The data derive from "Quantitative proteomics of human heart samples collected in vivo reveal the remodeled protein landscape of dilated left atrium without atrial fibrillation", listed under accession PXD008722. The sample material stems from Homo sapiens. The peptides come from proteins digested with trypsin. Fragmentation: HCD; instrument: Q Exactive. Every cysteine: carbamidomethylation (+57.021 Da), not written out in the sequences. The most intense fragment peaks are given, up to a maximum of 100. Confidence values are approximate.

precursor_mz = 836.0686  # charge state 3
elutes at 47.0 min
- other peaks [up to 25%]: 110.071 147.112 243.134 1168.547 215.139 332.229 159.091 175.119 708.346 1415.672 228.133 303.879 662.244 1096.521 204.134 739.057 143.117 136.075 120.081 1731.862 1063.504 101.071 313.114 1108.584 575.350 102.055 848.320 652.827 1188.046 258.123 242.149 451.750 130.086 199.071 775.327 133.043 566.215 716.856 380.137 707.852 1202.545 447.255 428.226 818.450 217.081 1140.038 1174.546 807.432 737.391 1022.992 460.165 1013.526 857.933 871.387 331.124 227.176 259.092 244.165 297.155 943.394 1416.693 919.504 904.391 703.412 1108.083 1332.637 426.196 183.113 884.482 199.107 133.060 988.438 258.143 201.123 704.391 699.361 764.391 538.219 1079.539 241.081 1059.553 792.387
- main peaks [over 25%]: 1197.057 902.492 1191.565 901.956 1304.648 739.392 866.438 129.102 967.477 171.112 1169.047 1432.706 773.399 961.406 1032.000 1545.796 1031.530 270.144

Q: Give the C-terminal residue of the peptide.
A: Residue: lysine (K).

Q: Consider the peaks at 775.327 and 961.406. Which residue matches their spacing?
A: Here the gap is 186.079, a match for tryptophan (W) with its residue mass of 186.079.

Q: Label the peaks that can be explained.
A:
* 1197.057 = y21^2
* 902.492 = y8
* 1191.565 = y10
* 901.956 = y15^2
* 1304.648 = y11
* 866.438 = y14^2
* 129.102 = y1-18
* 967.477 = y16^2
* 171.112 = b2
* 1169.047 = y20^2 13C
* 1432.706 = y12
* 773.399 = y13^2
* 961.406 = b9
* 1032.000 = y17^2
* 1545.796 = y13
* 1031.530 = y9
* 147.112 = y1
* 1168.547 = y20^2
* 332.229 = y3
* 159.091 = Imm-W
* 708.346 = y12-17^2
* 1415.672 = y12-17
* 228.133 = b3
* 1096.521 = y18^2
* 204.134 = y2
* 143.117 = a2
* 1731.862 = y14
* 101.071 = Imm-Q
* 575.350 = y5
* 102.055 = Imm-E
* 652.827 = y11^2
* 1188.046 = y21-18^2
* 258.123 = internal-AW
* 242.149 = internal-LQ
* 451.750 = y8^2
* 130.086 = y1-17
* 199.071 = internal-SE-18
* 775.327 = b8
* 133.043 = Imm-C(cam)
* 716.856 = y12^2
* 707.852 = y12-18^2
* 1202.545 = b11
* 447.255 = y4
* 428.226 = internal-WLQ
* 217.081 = internal-SE
* 1140.038 = y19^2
* 1174.546 = y10-17
* 1022.992 = y17-18^2
* 1013.526 = y9-18
* 857.933 = y14-17^2
* 331.124 = internal-GGSE
* 259.092 = internal-EE
* 297.155 = b4-18
* 943.394 = b9-18
* 426.196 = b5-18
* 884.482 = y8-18
* 199.107 = internal-PT
* 258.143 = internal-EK
* 704.391 = y6
* 699.361 = internal-PTEKDK
* 764.391 = y13-18^2
* 241.081 = internal-EE-18

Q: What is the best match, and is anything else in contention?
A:
#1 IGGSEEMAWLQICEPTEKDKGK 99%

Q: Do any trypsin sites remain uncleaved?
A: Total missed: 2 (after K18 and K20).

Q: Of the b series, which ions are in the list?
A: b2, b3, b8, b9 and b11.